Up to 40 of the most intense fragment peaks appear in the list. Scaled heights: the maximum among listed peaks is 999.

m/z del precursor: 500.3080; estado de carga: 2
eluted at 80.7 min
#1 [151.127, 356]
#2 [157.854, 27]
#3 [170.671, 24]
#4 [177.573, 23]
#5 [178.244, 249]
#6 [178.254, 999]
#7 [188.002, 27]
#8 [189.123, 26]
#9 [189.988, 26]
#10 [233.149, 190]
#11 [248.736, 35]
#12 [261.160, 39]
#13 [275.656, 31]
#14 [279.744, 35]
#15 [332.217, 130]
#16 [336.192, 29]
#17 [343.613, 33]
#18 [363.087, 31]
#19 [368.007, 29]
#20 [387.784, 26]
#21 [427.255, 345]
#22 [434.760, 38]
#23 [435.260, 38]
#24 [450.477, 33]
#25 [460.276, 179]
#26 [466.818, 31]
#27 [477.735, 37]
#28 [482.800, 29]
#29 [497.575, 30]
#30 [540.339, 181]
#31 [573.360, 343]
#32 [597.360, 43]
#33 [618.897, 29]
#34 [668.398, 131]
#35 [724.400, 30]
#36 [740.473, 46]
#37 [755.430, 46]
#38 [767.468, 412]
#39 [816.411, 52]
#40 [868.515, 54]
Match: LLAEIGAVTL - 99%
Modified residues: none | Formula: C46H82N10O14 | Calculated mass: 998.6012 Da | Explained intensity: 46% | Backbone bonds with an ion: 6 of 9 | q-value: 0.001 | Protein match: tRNA-splicing endonuclease subunit Sen34 (TSEN34, Q9BSV6) | Taxon: Homo sapiens
Annotation: b8 = 767.468 | b4 = 427.255 | y6 = 573.360 | y2 = 233.149 | b5 = 540.339 | y5 = 460.276 | b7 = 668.398 | y3 = 332.217 | b9 = 868.515 | y8-H2O = 755.430 | b6 = 597.360

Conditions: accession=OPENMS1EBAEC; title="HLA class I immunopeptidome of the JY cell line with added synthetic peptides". In terms of species, the sample is from Homo sapiens. Experimental condition: strain: JY cell line. Undigested sample; no protease applied. Fragment ions were generated by CID.